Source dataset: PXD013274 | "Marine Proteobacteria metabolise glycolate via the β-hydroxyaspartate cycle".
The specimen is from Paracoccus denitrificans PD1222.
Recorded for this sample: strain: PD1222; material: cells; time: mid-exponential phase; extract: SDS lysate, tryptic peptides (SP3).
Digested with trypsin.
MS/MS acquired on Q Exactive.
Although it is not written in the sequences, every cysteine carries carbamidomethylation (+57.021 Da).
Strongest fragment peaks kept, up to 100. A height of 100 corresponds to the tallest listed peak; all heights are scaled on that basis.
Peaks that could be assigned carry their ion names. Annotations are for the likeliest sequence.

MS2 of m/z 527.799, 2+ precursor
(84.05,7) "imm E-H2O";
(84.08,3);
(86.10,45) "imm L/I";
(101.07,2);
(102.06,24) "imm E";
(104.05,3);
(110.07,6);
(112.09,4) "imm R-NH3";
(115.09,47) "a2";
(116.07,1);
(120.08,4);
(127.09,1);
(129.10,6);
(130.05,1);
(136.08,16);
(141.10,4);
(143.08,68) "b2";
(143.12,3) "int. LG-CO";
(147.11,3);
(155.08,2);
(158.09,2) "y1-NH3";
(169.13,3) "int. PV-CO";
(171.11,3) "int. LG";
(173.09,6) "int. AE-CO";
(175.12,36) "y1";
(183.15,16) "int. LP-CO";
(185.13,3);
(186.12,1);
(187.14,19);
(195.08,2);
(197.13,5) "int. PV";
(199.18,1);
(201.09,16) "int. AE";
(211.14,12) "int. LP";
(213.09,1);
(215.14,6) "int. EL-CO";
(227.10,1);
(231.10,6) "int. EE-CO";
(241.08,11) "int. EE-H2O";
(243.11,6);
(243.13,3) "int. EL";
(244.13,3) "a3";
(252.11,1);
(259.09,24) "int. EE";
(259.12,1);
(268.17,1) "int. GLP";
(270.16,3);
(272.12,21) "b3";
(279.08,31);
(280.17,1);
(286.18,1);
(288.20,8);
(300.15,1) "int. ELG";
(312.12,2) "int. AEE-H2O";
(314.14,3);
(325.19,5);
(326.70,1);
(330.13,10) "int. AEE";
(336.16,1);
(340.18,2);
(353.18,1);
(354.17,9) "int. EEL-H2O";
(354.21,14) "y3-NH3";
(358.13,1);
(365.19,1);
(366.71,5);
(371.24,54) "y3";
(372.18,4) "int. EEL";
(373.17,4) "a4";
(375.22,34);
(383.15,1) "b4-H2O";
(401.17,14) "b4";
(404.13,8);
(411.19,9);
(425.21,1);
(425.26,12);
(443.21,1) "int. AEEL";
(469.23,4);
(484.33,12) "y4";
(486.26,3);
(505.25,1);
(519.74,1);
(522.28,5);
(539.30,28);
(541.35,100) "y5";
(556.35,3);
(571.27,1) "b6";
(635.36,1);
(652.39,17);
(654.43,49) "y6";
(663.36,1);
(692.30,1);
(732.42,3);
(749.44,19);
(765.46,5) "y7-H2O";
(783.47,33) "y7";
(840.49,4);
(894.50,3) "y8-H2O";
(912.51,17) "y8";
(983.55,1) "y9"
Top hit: AAEELGLPVR
P(correct): 99%
Cleavages seen: 8 of 9
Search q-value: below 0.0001
Protein match: Methionyl-tRNA formyltransferase (fmt, A1AZR0)
Protein's organism: Paracoccus denitrificans
Measured neutral mass: 1053.583 Da
Residues whose order the peaks leave open: P8-V9